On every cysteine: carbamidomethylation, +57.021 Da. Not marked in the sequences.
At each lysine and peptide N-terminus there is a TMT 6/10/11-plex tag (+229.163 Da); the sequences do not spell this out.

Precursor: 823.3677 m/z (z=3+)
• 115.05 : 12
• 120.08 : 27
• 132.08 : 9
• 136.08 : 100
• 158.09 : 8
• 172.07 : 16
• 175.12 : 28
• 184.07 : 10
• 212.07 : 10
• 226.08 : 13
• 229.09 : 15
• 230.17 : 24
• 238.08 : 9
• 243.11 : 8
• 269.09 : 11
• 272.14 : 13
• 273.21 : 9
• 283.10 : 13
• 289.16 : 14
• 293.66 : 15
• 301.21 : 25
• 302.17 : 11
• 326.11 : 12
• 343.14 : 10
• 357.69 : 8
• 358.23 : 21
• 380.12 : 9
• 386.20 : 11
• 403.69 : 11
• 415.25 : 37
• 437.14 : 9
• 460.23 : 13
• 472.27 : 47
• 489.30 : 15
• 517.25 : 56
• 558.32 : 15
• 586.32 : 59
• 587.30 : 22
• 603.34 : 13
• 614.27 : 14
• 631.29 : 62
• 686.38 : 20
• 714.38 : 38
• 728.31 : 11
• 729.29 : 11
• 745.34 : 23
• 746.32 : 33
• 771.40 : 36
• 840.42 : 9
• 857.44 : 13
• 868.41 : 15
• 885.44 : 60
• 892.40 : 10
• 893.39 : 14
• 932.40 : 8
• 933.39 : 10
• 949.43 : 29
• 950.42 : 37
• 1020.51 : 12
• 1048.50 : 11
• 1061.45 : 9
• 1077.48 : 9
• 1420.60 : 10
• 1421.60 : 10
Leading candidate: AGGGNQGNYGGNNQGFN(+0.98)NGGNNR - 0.60; alternatively AGGGNQGNYGGNN(+0.98)QGFNNGGNNR - 0.10; alternatively AGGGNQGNYGGN(+0.98)NQGFNNGGNNR - 0.10
Neutral mass: 2467.081 Da
Peaks accounted for under the best match:
ion	m/z
internal GG	115.05
Imm-F	120.08
Imm-Y	136.08
y1-NH3	158.09
internal GN	172.07
y1	175.12
internal NN	229.09
tag ion	230.17
internal NQ	243.11
y2-NH3	272.14
a1	273.21
y2	289.16
b1	301.21
internal GGNN	343.14
b2	358.23
b3	415.25
y4	460.23
b4	472.27
y5	517.25
a5	558.32
b5	586.32
y6-NH3	614.27
y6	631.29
a6	686.38
b6	714.38
y7-NH3	729.29
y7	746.32
b7	771.40
a8	857.44
b8-NH3	868.41
b8	885.44
y8	893.39
y9	950.42
a9	1020.51
b9	1048.50
y10-NH3	1061.45
y14	1420.60
y14 M+1	1421.60

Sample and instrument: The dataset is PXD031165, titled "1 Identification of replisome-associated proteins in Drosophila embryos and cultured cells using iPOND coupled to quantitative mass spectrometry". Sample from Drosophila melanogaster. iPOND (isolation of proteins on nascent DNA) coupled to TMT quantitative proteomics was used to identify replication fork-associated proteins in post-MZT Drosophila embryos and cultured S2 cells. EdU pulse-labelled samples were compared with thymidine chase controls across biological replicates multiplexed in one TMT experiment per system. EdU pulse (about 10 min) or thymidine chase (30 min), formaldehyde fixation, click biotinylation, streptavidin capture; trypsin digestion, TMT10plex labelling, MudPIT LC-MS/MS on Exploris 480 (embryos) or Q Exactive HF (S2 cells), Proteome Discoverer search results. Sample details: extract: iPOND streptavidin pull-down of EdU-labelled nascent chromatin; multiplexed conditions: EdU pulse and thymidine chase replicates. Cleaved with trypsin. Fragmentation type: HCD.